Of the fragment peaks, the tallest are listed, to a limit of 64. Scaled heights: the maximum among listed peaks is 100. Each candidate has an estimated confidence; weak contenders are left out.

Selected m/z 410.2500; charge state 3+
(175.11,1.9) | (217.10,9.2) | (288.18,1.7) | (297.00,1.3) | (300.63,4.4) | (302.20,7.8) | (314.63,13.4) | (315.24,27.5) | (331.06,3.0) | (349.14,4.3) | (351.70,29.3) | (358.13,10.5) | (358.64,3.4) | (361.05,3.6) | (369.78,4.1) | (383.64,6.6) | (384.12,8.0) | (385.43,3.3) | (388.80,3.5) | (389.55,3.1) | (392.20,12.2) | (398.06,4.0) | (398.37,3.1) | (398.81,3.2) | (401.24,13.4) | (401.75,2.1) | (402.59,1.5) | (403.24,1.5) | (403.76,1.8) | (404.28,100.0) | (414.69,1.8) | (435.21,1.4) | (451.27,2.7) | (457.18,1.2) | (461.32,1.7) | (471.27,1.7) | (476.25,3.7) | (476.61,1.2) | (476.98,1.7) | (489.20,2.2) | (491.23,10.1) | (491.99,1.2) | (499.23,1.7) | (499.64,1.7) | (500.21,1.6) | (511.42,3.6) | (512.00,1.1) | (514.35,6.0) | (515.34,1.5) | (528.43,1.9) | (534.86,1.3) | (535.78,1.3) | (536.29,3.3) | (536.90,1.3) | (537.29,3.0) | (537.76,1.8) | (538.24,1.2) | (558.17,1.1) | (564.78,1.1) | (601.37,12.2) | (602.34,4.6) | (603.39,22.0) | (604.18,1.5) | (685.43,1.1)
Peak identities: 404.28 (p-H2O³⁺), 314.63 (b3²⁺), 401.24 (y3), 601.37 (y5), 358.13 (b4²⁺), 491.23 (b2), 384.12 (y3-NH3), 514.35 (y4), 602.34 (y5 M+1), 369.78 (y6²⁺), 515.34 (y4 M+1)
Rank 1: [TMTpro]-GEHSLLLR
Assignment confidence: confident
Modifications: a TMTpro tag on the N-terminus | Theoretical neutral mass: 1227.7260 Da | Explained intensity: 46% | Backbone bonds with an ion: 4 of 7 | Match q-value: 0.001 | Organism: Streptomyces formicae | Order not fixed by the main ion series: G1-E2, L6-R8

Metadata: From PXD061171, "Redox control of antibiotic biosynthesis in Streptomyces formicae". The sample under study is from Streptomyces formicae. Sample details: material: whole-cell biomass; medium: SFM agar; time: 5 days growth. The proteins underwent trypsin digestion. Measured on Orbitrap Eclipse (CID). Expect fragment mass errors of up to 0.5 m/z.